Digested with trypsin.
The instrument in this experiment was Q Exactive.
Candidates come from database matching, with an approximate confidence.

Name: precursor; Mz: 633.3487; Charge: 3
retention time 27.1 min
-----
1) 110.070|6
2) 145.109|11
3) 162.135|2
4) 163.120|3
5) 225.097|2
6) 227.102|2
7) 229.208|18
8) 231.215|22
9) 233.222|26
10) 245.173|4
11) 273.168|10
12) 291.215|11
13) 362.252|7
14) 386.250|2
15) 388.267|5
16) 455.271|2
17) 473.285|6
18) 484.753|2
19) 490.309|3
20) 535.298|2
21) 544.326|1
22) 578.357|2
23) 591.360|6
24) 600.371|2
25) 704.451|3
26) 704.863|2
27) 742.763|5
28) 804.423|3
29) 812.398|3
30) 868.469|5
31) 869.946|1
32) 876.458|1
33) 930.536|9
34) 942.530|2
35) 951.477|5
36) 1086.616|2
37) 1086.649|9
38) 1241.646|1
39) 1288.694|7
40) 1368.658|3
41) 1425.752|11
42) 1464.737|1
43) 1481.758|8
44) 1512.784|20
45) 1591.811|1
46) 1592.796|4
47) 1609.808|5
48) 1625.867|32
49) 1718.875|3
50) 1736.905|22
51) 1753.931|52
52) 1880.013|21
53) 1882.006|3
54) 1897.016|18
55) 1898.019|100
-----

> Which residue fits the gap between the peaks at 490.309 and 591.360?
The residue mass of threonine (T) is 101.048, which matches the gap of 101.051.

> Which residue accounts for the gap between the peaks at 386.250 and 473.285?
gap=87.035; residue=serine (S); residue mass=87.032

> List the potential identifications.
  [iTRAQ4plex]-QLSHSDRPELTQAK[iTRAQ4plex] (confidence 99%)

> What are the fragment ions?
immonium H: 110.07
intact tag: 145.11
a1: 245.17
b1: 273.17
y1: 291.22
y2: 362.25
b2: 386.25
b3-18: 455.27
b3: 473.29
b7^2: 484.75
y3: 490.31
y4: 591.36
y5: 704.45
b11^2: 704.86
b13^2: 804.42
b6: 812.40
y7: 930.54
b7-17: 951.48
y8: 1086.65
y10: 1288.69
y11: 1425.75
y12: 1512.78
y13: 1625.87
precursor: 1898.02

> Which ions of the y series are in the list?
y1, y2, y3, y4, y5, y7, y8, y10, y11, y12 and y13.